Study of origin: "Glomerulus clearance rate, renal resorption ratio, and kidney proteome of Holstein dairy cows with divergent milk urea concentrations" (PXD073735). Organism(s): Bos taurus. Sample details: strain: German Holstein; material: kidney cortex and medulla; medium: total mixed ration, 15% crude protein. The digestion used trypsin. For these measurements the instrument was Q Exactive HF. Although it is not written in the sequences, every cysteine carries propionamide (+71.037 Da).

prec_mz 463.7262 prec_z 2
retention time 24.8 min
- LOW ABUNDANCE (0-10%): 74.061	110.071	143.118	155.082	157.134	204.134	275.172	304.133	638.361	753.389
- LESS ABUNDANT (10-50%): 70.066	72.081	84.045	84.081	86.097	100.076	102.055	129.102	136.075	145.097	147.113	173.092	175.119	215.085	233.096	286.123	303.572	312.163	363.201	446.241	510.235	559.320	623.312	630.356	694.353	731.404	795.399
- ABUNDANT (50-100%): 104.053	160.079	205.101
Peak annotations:
imm(T)	74.061
imm(L/I)	86.097
imm(M)	104.053
int(TA-CO)	145.097
int(TA-H2O)	155.082
int(TA)	173.092
y1	175.119
a2	205.101
b2-H2O	215.085
b2	233.096
b3-H2O	286.123
b3	304.133
y5^2	312.163
y3	363.201
y4	510.235
y5-CH4SO	559.320
y6-CH4SO	630.356
y6	694.353
y7-CH4SO	731.404
y7	795.399
Possible peptides:
#1 MTALM(ox)STR: very high
Mods: oxidation on M5 | Molecular formula: C36H67N11O13S2 | Calculated mass: 925.4361 Da | Backbone bonds with an ion: 6 of 7 | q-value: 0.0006 | Protein: Hydroxyproline dehydrogenase (PRODH2, A6QQ74) | Residues: 161-168 | Observed mass: 925.438 Da | Order not shown by the fragments: S6-T7